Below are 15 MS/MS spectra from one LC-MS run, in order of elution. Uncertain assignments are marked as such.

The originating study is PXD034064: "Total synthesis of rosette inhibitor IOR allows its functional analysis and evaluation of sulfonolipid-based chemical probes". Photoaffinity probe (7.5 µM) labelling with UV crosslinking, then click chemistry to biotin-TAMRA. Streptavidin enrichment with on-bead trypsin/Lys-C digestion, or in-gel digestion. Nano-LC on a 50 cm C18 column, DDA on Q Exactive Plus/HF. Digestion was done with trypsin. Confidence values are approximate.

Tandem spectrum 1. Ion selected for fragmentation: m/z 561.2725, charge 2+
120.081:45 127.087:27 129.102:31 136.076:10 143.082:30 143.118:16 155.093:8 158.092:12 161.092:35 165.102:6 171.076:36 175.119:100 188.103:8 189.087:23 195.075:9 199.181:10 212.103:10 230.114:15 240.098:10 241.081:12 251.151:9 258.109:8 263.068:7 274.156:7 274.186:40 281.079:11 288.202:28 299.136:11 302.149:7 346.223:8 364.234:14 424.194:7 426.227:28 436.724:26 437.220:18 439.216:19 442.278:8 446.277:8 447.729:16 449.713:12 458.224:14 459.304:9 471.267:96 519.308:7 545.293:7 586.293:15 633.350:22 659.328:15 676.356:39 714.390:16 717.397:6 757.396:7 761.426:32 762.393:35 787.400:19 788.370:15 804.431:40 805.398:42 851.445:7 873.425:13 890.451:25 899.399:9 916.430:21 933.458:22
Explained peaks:
- 175.12: y1 +R
- 288.20: y2 +I
- 459.30: y3 +K[+43.0058]
- 676.36: y5 +NC
- 805.40: y6 +E
- 933.46: y7 +Q
- 189.09: b2 +ST
- 158.09: y1-NH3
- 442.28: y3-NH3
- 659.33: y5-NH3
- 788.37: y6-NH3
- 916.43: y7-NH3
- 458.22: y7-H2O^2
- 171.08: b2-H2O
- 299.14: b3-H2O
- 161.09: a2
Interpretation: STQENCK[+43.0058]IR (40%)
Precursor neutral mass: 1120.530 Da

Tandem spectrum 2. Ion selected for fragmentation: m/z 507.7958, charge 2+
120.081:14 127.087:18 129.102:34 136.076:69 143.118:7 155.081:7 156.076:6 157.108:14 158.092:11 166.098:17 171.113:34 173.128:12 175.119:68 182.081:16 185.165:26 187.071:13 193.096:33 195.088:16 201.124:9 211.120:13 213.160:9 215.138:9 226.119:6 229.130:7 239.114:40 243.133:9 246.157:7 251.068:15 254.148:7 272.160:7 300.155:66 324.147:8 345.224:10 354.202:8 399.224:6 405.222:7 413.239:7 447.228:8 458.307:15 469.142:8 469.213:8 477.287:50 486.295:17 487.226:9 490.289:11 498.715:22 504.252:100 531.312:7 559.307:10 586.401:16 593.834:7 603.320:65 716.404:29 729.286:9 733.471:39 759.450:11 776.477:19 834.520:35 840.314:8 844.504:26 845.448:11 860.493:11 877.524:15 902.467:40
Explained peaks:
- 175.12: y1 +R
- 246.16: y2 +A
- 345.22: y3 +V
- 458.31: y4 +I
- 776.48: y6 +FK(+43.01)
- 877.52: y7 +T
- 239.11: b2 +HT
- 157.11: y1-H2O
- 158.09: y1-NH3
- 229.13: y2-NH3
- 759.45: y6-NH3
- 860.49: y7-NH3
- 211.12: a2
- 120.08: immonium F
Interpretation: HTFK(+43.01)IVAR (75%)
Precursor neutral mass: 1013.577 Da

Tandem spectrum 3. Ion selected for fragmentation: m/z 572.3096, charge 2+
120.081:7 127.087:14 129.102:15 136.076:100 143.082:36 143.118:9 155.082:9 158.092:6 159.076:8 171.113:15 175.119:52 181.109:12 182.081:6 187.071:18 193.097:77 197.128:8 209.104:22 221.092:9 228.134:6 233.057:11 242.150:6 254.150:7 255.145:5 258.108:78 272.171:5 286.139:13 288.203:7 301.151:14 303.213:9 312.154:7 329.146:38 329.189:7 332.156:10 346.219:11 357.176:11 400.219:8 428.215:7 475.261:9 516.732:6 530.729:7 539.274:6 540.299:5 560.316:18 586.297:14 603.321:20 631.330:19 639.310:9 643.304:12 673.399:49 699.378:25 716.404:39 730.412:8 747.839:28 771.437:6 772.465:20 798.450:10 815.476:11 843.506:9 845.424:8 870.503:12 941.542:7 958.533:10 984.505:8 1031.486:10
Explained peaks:
- 175.12: y1 +R
- 346.22: y2 +K(+43.01)
- 475.26: y3 +E
- 603.32: y4 +Q
- 716.40: y5 +L
- 815.48: y6 +V
- 143.08: b2 +AA
- 258.11: b3 +D
- 329.15: b4 +A
- 428.22: b5 +V
- 158.09: y1-NH3
- 586.30: y4-NH3
- 699.38: y5-NH3
- 798.45: y6-NH3
- 984.51: y8-NH3
- 301.15: a4
- 400.22: a5
- 286.14: int(DAV)
- 357.18: int(ADAV)
Interpretation: AADAVLQEK(+43.01)R (90%)
Precursor neutral mass: 1142.605 Da

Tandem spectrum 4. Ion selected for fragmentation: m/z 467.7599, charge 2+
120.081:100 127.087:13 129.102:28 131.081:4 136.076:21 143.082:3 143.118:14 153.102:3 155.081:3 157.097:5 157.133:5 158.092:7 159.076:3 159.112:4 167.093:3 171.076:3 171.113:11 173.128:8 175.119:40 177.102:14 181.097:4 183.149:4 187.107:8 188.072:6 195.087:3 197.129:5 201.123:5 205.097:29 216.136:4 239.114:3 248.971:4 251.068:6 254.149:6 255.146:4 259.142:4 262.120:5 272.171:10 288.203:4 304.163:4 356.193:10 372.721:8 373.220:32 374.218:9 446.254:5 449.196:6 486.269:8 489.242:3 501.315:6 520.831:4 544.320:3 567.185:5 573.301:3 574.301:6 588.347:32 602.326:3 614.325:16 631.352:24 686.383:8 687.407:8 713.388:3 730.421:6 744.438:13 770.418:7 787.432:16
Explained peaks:
- 175.12: y1 +R
- 373.22: y3 +PT
- 544.32: y4 +K(+43.01)
- 631.35: y5 +S
- 730.42: y6 +V
- 205.10: b2 +FG
- 304.16: b3 +V
- 158.09: y1-NH3
- 259.14: y2-NH3
- 356.19: y3-NH3
- 614.33: y5-NH3
- 713.39: y6-NH3
- 770.42: y7-NH3
- 177.10: a2
- 129.10: int(GV-CO)
- 157.10: int(GV)
- 159.11: int(VS-CO)
- 187.11: int(VS)
- 120.08: immonium F
Interpretation: FGVSK(+43.01)PTR (85%)
Precursor neutral mass: 933.505 Da

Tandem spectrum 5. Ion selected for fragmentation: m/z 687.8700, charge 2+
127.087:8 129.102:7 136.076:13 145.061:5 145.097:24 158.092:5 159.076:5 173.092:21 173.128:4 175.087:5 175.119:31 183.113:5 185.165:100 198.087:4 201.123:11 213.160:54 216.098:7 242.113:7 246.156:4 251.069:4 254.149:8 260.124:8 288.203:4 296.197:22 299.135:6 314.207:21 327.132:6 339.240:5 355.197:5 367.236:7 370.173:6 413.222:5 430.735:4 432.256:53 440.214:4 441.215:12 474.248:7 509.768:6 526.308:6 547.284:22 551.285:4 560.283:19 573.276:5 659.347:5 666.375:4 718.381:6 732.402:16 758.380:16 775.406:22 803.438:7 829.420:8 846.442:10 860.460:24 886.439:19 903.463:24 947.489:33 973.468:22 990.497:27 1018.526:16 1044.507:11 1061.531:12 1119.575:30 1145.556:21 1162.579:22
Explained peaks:
- 175.12: y1 +R
- 288.20: y2 +L
- 432.26: y4 +GS
- 547.28: y5 +D
- 718.38: y6 +K(+43.01)
- 775.41: y7 +G
- 846.44: y8 +A
- 903.46: y9 +G
- 990.50: y10 +S
- 1061.53: y11 +A
- 1162.58: y12 +T
- 213.16: b2 +LV
- 314.21: b3 +T
- 158.09: y1-NH3
- 758.38: y7-NH3
- 829.42: y8-NH3
- 886.44: y9-NH3
- 973.47: y10-NH3
- 1044.51: y11-NH3
- 1145.56: y12-NH3
- 573.28: y12-NH3^2
- 296.20: b3-H2O
- 367.24: b4-H2O
- 185.17: a2
- 145.06: int(SG)
- 145.10: int(TA-CO)
- 159.08: int(AS)
- 173.09: int(TA)
- 173.13: int(VT-CO)
- 183.11: int(VT-H2O)
- 198.09: int(ASG-H2O)
- 201.12: int(VT)
- 216.10: int(ASG)
- 242.11: int(TAS-H2O)
- 260.12: int(TAS)
Interpretation: LVTASGAGK(+43.01)DGSLR (90%)
Precursor neutral mass: 1373.725 Da

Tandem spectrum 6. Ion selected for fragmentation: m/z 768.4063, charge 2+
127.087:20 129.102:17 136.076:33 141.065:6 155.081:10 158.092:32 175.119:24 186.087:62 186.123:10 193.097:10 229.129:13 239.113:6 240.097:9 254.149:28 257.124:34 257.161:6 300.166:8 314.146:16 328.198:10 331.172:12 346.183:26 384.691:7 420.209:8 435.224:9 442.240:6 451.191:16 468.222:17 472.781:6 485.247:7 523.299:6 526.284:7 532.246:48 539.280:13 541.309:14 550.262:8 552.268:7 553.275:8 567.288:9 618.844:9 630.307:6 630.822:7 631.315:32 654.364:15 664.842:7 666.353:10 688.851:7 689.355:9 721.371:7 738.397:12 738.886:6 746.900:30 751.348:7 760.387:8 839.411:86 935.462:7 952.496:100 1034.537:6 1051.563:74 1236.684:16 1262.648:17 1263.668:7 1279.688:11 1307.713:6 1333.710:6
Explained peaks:
- 175.12: y1 +R
- 346.18: y3 +GN
- 532.25: y5 +GE
- 631.32: y6 +V
- 384.69: y7^2 +H
- 839.41: y8 +A
- 420.21: y8^2
- 952.50: y9 +I
- 1051.56: y10 +V
- 526.28: y10^2
- 1279.69: y12 +GK(+43.01)
- 186.09: b2 +NA
- 257.12: b3 +A
- 314.15: b4 +G
- 485.25: b5 +K(+43.01)
- 751.35: y7-NH3
- 935.46: y9-NH3
- 1034.54: y10-NH3
- 1262.65: y12-NH3
- 239.11: b3-H2O
- 240.10: b3-NH3
- 468.22: b5-NH3
- 567.29: b6-NH3
- 158.09: a2
- 229.13: a3
- 300.17: int(AGK(+43.01))
- 328.20: int(GK(+43.01)V)
Interpretation: NAAGK(+43.01)VIAHVGEGNR (90%)
Precursor neutral mass: 1534.798 Da

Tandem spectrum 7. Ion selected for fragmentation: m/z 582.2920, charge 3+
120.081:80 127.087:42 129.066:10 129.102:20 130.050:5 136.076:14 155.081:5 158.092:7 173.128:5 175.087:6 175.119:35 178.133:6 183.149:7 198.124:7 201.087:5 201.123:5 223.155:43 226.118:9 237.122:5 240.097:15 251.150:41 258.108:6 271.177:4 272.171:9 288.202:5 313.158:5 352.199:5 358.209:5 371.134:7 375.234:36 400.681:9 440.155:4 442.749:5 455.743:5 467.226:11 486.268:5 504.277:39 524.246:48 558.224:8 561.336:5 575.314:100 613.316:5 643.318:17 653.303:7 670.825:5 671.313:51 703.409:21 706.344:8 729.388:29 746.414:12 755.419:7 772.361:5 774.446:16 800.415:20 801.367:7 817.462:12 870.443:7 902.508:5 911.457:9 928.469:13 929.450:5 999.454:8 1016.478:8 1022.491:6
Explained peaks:
- 175.12: y1 +R
- 288.20: y2 +L
- 375.23: y3 +S
- 504.28: y4 +E
- 575.31: y5 +A
- 746.41: y6 +K(+43.01)
- 251.15: b2 +HI
- 352.20: b3 +T
- 467.23: b4 +D
- 524.25: b5 +G
- 671.31: b6 +F
- 400.68: b7^2 +E
- 999.45: b9 +QA
- 158.09: y1-NH3
- 271.18: y2-NH3
- 358.21: y3-NH3
- 486.27: y4-H2O
- 729.39: y6-NH3
- 653.30: b6-H2O
- 223.16: a2
- 643.32: a6
- 173.13: int(SL-CO)
- 201.09: int(AE)
- 201.12: int(SL)
- 240.10: int(EQ-H2O)
- 258.11: int(EQ)
- 120.08: immonium F
Interpretation: HITDGFEQAK(+43.01)AESLR (90%)
Precursor neutral mass: 1743.854 Da

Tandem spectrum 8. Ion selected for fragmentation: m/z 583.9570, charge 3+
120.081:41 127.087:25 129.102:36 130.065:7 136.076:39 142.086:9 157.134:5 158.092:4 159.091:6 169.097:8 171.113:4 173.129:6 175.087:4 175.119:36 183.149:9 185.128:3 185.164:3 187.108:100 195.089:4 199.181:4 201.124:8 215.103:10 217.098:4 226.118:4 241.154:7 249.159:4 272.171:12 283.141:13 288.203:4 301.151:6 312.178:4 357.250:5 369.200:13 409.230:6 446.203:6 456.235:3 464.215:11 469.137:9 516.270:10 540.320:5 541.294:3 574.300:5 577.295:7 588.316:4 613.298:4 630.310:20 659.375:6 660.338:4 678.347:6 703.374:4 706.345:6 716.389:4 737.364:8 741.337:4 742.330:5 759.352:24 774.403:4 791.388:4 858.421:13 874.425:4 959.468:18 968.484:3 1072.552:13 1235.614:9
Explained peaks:
- 175.12: y1 +R
- 312.18: y2 +H
- 369.20: y3 +G
- 516.27: y4 +F
- 630.31: y5 +N
- 759.35: y6 +E
- 858.42: y7 +V
- 959.47: y8 +T
- 1072.55: y9 +L
- 1235.61: y10 +Y
- 215.10: b2 +DV
- 791.39: b7
- 158.09: y1-NH3
- 741.34: y6-H2O
- 742.33: y6-NH3
- 874.43: b8-H2O
- 187.11: a2
- 173.13: int(TV-CO)
- 195.09: int(GH)
- 201.12: int(TV)
- 301.15: int(N(+0.98)GK)
- 464.22: int(N(+0.98)GKY)
- 120.08: immonium F
- 136.08: immonium Y
Interpretation: DVN(+0.98)GKYLTVENFGHR (95%)
Precursor neutral mass: 1748.849 Da

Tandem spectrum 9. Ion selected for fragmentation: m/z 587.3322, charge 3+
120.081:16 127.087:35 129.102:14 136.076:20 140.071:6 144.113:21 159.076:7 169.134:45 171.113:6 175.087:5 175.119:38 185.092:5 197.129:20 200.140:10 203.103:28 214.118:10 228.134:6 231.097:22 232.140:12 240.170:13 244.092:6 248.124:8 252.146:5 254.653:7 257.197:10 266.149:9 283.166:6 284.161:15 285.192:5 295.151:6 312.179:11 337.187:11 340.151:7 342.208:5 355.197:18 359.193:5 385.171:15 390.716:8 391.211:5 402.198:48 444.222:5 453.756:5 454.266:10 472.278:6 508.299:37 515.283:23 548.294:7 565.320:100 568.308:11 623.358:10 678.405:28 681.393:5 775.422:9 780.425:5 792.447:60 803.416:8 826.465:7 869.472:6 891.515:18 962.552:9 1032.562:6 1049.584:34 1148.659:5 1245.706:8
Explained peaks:
- 175.12: y1 +R
- 312.18: y2 +H
- 508.30: y4 +PV
- 254.65: y4^2
- 565.32: y5 +G
- 283.17: y5^2
- 678.41: y6 +I
- 792.45: y7 +N
- 891.52: y8 +V
- 962.55: y9 +A
- 1049.58: y10 +S
- 1148.66: y11 +V
- 1245.71: y12 +P
- 623.36: y12^2
- 231.10: b2 +TE
- 402.20: b3 +K(+43.01)
- 515.28: b4 +I
- 869.47: b8
- 295.15: y2-NH3
- 548.29: y5-NH3
- 775.42: y7-NH3
- 1032.56: y10-NH3
- 385.17: b3-NH3
- 780.43: b7-H2O
- 390.72: b7-H2O^2
- 391.21: b7-NH3^2
- 203.10: a2
- 159.08: int(SA)
- 169.13: int(PV-CO)
- 171.11: int(AV)
- 197.13: int(PV)
- 200.14: int(NI-CO)
- 214.12: int(VN)
- 228.13: int(NI)
- 257.20: int(K(+43.01)I-CO)
- 266.15: int(PVS-H2O)
- 284.16: int(PVS)
- 285.19: int(K(+43.01)I)
- 355.20: int(PVSA)
- 454.27: int(PVSAV)
- 568.31: int(PVSAVN)
Interpretation: TEK(+43.01)IPVSAVNIGPVHR (85%)
Precursor neutral mass: 1758.975 Da

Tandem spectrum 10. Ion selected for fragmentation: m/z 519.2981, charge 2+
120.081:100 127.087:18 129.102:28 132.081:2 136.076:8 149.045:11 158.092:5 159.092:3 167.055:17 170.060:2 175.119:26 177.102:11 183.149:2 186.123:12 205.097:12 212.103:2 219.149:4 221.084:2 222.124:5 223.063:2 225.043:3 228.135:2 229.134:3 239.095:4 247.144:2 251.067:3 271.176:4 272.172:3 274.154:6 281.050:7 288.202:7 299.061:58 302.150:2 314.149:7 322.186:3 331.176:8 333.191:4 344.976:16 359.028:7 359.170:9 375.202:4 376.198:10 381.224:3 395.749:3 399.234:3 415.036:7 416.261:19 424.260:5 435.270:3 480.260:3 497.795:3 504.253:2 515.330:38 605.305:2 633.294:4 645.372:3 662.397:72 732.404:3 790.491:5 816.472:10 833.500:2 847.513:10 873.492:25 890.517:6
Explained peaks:
- 175.12: y1 +R
- 288.20: y2 +L
- 416.26: y3 +Q
- 515.33: y4 +V
- 662.40: y5 +F
- 833.50: y6 +K(+43.01)
- 890.52: y7 +G
- 205.10: b2 +FG
- 376.20: b3 +K(+43.01)
- 158.09: y1-NH3
- 271.18: y2-NH3
- 399.23: y3-NH3
- 645.37: y5-NH3
- 816.47: y6-NH3
- 873.49: y7-NH3
- 359.17: b3-NH3
- 605.31: b5-NH3
- 177.10: a2
- 219.15: int(FV-CO)
- 228.14: int(VQ)
- 247.14: int(FV)
- 375.20: int(FVQ)
- 120.08: immonium F
Interpretation: FGK(+43.01)FVQLR (85%)
Precursor neutral mass: 1036.582 Da

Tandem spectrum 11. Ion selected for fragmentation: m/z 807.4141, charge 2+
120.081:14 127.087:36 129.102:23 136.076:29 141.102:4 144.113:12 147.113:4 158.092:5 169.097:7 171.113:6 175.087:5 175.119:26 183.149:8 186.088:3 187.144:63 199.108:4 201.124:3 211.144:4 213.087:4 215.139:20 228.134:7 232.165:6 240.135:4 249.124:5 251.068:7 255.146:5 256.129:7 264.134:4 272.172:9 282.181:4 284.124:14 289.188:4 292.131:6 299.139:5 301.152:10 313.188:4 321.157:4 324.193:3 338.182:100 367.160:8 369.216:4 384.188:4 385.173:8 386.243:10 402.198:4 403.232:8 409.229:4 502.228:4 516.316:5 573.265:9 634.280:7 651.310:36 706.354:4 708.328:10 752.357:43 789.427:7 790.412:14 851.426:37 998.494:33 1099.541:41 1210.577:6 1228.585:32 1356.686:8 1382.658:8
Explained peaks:
- 175.12: y1 +R
- 338.18: y2 +Y
- 651.31: y5 +PTD
- 752.36: y6 +T
- 851.43: y7 +V
- 998.49: y8 +F
- 1099.54: y9 +T
- 1228.59: y10 +E
- 215.14: b2 +TI
- 386.24: b3 +K(+43.01)
- 158.09: y1-NH3
- 321.16: y2-NH3
- 634.28: y5-NH3
- 1210.58: y10-H2O
- 1382.66: y11-NH3
- 369.22: b3-NH3
- 187.14: a2
- 171.11: int(TP-CO)
- 199.11: int(TP)
- 201.12: int(VT)
- 249.12: int(TF)
- 301.15: int(K(+43.01)E)
- 384.19: int(K(+43.01)ET-H2O)
- 402.20: int(K(+43.01)ET)
- 120.08: immonium F
- 136.08: immonium Y
Interpretation: TIK(+43.01)ETFVTPTDYR (90%)
Precursor neutral mass: 1612.814 Da

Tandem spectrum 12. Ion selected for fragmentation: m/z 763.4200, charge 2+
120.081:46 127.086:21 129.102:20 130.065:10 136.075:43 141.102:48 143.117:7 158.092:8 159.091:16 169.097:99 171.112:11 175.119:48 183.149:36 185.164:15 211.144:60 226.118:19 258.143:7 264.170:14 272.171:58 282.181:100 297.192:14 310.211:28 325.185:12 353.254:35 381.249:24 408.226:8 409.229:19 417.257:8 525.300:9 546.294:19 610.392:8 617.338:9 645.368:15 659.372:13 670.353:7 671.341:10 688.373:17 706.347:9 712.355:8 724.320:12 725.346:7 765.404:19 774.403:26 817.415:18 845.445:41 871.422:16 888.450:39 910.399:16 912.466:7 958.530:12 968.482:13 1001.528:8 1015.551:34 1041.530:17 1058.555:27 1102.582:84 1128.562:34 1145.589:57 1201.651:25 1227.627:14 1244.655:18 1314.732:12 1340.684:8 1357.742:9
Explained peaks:
- 175.12: y1 +R
- 417.26: y3 +K(+43.01)A
- 546.29: y4 +E
- 617.34: y5 +A
- 688.37: y6 +A
- 817.42: y7 +E
- 888.45: y8 +A
- 1001.53: y9 +I
- 1058.56: y10 +G
- 1145.59: y11 +S
- 1244.66: y12 +V
- 1357.74: y13 +L
- 169.10: b2 +AP
- 282.18: b3 +L
- 381.25: b4 +V
- 525.30: b6 +SG
- 158.09: y1-NH3
- 671.34: y6-NH3
- 871.42: y8-NH3
- 1041.53: y10-NH3
- 1128.56: y11-NH3
- 1227.63: y12-NH3
- 264.17: b3-H2O
- 141.10: a2
- 353.25: a4
- 143.12: int(GI-CO)
- 171.11: int(GI)
- 183.15: int(PL-CO)
- 211.14: int(PL)
- 258.14: int(SGI)
- 310.21: int(PLV)
Interpretation: APLVSGIAEAAEK(+43.01)AR (90%)
Precursor neutral mass: 1524.825 Da

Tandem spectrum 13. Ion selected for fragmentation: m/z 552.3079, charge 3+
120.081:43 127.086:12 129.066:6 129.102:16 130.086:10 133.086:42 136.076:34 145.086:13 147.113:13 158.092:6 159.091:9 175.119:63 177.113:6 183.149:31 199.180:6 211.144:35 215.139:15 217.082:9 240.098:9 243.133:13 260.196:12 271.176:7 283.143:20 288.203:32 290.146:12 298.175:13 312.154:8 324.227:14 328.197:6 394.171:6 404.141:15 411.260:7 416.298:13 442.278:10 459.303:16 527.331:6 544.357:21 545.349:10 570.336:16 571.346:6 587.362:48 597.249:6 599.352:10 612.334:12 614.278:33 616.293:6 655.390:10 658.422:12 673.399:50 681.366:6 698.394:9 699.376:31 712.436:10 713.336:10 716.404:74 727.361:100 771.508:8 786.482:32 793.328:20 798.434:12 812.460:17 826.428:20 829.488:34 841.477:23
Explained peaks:
- 175.12: y1 +R
- 288.20: y2 +L
- 459.30: y3 +K(+43.01)
- 587.36: y4 +Q
- 716.40: y5 +E
- 829.49: y6 +I
- 211.14: b2 +IP
- 324.23: b3 +I
- 411.26: b4 +S
- 612.33: b6 +SN
- 727.36: b7 +D
- 826.43: b8 +V
- 158.09: y1-NH3
- 271.18: y2-NH3
- 442.28: y3-NH3
- 570.34: y4-NH3
- 698.39: y5-H2O
- 699.38: y5-NH3
- 812.46: y6-NH3
- 183.15: a2
- 798.43: a8
- 215.14: int(IE-CO)
- 243.13: int(IE)
- 298.18: int(PIS)
- 404.14: int(SSND)
- 614.28: int(PISSND)
Interpretation: IPISSNDVIEQK(+43.01)LR (90%)
Precursor neutral mass: 1653.902 Da

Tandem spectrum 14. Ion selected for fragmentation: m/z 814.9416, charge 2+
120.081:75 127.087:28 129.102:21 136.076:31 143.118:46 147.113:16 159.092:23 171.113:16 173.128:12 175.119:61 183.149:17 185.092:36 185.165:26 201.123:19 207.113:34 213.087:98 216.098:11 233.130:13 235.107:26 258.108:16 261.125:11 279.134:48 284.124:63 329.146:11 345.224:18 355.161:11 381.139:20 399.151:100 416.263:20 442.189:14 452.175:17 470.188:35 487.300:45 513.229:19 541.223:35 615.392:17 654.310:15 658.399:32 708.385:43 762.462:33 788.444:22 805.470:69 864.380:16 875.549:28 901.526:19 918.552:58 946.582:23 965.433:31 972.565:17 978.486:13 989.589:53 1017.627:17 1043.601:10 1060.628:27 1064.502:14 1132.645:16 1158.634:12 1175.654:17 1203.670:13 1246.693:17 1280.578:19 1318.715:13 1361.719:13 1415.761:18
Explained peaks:
- 175.12: y1 +R
- 345.22: y3 +AV
- 416.26: y4 +A
- 487.30: y5 +A
- 658.40: y6 +K(+43.01)
- 805.47: y7 +F
- 918.55: y8 +L
- 989.59: y9 +A
- 1060.63: y10 +A
- 1175.65: y11 +D
- 1246.69: y12 +A
- 1361.72: y13 +D
- 171.11: b2 +AV
- 788.44: y7-NH3
- 901.53: y8-NH3
- 972.57: y9-NH3
- 1043.60: y10-NH3
- 1158.63: y11-NH3
- 143.12: a2
- 258.11: int(ADA)
- 284.12: int(PDA)
- 329.15: int(ADAA)
- 399.15: int(PDAD)
- 470.19: int(PDADA)
- 541.22: int(PDADAA)
- 120.08: immonium F
Interpretation: AVPDADAALFK(+43.01)AAAVR (90%)
Precursor neutral mass: 1627.869 Da

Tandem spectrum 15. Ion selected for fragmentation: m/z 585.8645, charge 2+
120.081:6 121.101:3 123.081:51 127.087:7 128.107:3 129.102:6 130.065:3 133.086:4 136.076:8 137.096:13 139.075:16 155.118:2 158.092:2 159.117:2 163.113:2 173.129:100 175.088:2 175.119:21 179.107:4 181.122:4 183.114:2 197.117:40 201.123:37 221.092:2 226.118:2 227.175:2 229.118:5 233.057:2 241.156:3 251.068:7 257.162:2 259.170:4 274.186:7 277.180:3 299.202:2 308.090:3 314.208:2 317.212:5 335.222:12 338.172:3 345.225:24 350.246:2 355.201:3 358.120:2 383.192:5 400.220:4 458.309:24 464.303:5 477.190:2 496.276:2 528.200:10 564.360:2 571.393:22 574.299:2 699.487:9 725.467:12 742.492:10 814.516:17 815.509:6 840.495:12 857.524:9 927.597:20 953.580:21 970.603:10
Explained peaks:
- 175.12: y1 +R
- 274.19: y2 +V
- 345.23: y3 +A
- 458.31: y4 +L
- 571.39: y5 +L
- 742.49: y6 +K(+43.01)
- 857.52: y7 +D
- 970.60: y8 +L
- 201.12: b2 +SI
- 314.21: b3 +L
- 158.09: y1-NH3
- 257.16: y2-NH3
- 725.47: y6-NH3
- 840.50: y7-NH3
- 953.58: y8-NH3
- 183.11: b2-H2O
- 173.13: a2
- 227.18: int(IL)
- 229.12: int(LD)
- 400.22: int(LDK(+43.01))
Interpretation: SILDK(+43.01)LLAVR (85%)
Precursor neutral mass: 1169.714 Da